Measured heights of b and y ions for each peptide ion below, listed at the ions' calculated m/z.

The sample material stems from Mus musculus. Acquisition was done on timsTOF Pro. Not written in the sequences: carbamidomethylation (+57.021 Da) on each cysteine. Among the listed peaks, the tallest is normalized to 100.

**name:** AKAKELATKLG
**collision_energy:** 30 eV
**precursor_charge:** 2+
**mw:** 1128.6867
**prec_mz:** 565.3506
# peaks
489.303 , 100 "y5"
528.314 , 10 "b5"
602.387 , 35 "y6"
641.398 , 59 "b6"
712.435 , 84 "b7"
731.430 , 65 "y7"
813.483 , 77 "b8"
859.525 , 14 "y8"
930.562 , 40 "y9"
941.578 , 44 "b9"
1058.657 , 77 "y10"

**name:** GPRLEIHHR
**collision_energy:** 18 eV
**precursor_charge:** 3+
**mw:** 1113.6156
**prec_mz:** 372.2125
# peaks
311.183 , 33 "b3"
312.178 , 100 "y2"
333.700 , 28 "b6++"
402.230 , 40 "b7++"
402.727 , 37 "y6++"
424.267 , 23 "b4"
449.237 , 38 "y3"
470.759 , 27 "b8++"
480.778 , 37 "y7++"
553.309 , 71 "b5"
562.321 , 27 "y4"
666.393 , 65 "b6"
691.363 , 5 "y5"
803.452 , 41 "b7"
804.448 , 25 "y6"

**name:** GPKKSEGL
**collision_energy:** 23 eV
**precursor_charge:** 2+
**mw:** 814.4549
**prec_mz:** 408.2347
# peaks
411.271 , 85 "b4"
498.303 , 45 "b5"
533.293 , 87 "y5"
627.346 , 32 "b6"
661.388 , 100 "y6"
684.367 , 97 "b7"

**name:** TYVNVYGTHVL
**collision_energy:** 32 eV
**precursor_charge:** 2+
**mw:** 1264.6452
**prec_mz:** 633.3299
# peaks
364.187 , 24 "b3"
368.229 , 43 "y3"
469.277 , 27 "y4"
478.230 , 20 "b4"
526.298 , 74 "y5"
577.298 , 27 "b5"
689.362 , 100 "y6"
740.361 , 9 "b6"
788.430 , 17 "y7"
797.383 , 22 "b7"
902.473 , 73 "y8"
1001.541 , 60 "y9"

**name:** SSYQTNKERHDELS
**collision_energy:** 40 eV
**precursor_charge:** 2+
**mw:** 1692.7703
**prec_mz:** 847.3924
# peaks
463.203 , 53 "y4"
466.193 , 38 "b4"
567.241 , 20 "b5"
600.262 , 69 "y5"
681.284 , 21 "b6"
756.363 , 98 "y6"
809.379 , 51 "b7"
885.406 , 47 "y7"
938.421 , 100 "b8"
1013.501 , 41 "y8"
1094.522 , 33 "b9"

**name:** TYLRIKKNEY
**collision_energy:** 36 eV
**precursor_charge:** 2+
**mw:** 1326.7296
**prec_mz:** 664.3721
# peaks
425.167 , 48 "y3"
534.303 , 37 "b4"
553.262 , 36 "y4"
647.388 , 52 "b5"
681.357 , 39 "y5"
775.482 , 100 "b6"
794.441 , 21 "y6"
903.577 , 52 "b7"
950.542 , 17 "y7"
1017.620 , 33 "b8"
1063.626 , 8 "y8"

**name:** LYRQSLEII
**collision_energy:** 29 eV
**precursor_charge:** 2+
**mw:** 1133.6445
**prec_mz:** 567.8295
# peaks
374.229 , 3 "y3"
433.256 , 4 "b3"
487.313 , 5 "y4"
561.314 , 4 "b4"
648.346 , 13 "b5"
702.403 , 3 "y6"
761.430 , 26 "b6"
858.504 , 6 "y7"
890.473 , 100 "b7"
1003.557 , 12 "b8"
1021.568 , 3 "y8"

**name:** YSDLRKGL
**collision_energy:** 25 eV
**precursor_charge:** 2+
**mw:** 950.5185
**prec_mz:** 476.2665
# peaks
317.218 , 43 "y3"
366.130 , 27 "b3"
473.319 , 17 "y4"
586.404 , 89 "y5"
635.315 , 29 "b5"
701.430 , 92 "y6"
763.410 , 16 "b6"
788.462 , 100 "y7"
820.431 , 13 "b7"

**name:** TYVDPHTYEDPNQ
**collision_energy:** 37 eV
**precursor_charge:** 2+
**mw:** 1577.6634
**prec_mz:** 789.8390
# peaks
358.172 , 44 "y3"
364.187 , 85 "b3"
473.199 , 53 "y4"
479.214 , 70 "b4"
576.266 , 70 "b5"
814.373 , 100 "b7"
866.353 , 84 "y7"
1100.464 , 28 "y9"

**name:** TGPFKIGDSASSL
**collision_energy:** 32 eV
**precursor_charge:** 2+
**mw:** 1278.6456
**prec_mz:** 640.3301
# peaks
306.166 , 65 "y3"
377.203 , 58 "y4"
403.198 , 51 "b4"
464.235 , 46 "y5"
531.293 , 100 "b5"
579.262 , 32 "y6"
636.284 , 48 "y7"
644.377 , 48 "b6"
701.398 , 10 "b7"
749.368 , 51 "y8"
816.425 , 80 "b8"
877.463 , 39 "y9"
903.457 , 68 "b9"
974.494 , 54 "b10"
1024.531 , 46 "y10"
1061.526 , 91 "b11"

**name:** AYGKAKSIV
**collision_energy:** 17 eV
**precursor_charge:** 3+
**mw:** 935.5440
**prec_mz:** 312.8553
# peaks
323.218 , 51 "y6++"
351.729 , 57 "y7++"
420.224 , 38 "b4"
433.261 , 100 "y8++"
446.297 , 14 "y4"
491.261 , 19 "b5"
517.334 , 49 "y5"
619.356 , 6 "b6"
645.429 , 25 "y6"
702.451 , 52 "y7"
706.388 , 29 "b7"

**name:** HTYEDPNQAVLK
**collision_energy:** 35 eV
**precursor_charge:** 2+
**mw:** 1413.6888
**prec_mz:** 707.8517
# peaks
359.265 , 23 "y3"
430.302 , 36 "y4"
531.220 , 100 "b4"
558.361 , 87 "y5"
646.247 , 37 "b5"
743.299 , 44 "b6"
769.457 , 89 "y7"
857.342 , 41 "b7"
884.484 , 10 "y8"
985.401 , 34 "b8"
1013.526 , 68 "y9"
1056.438 , 55 "b9"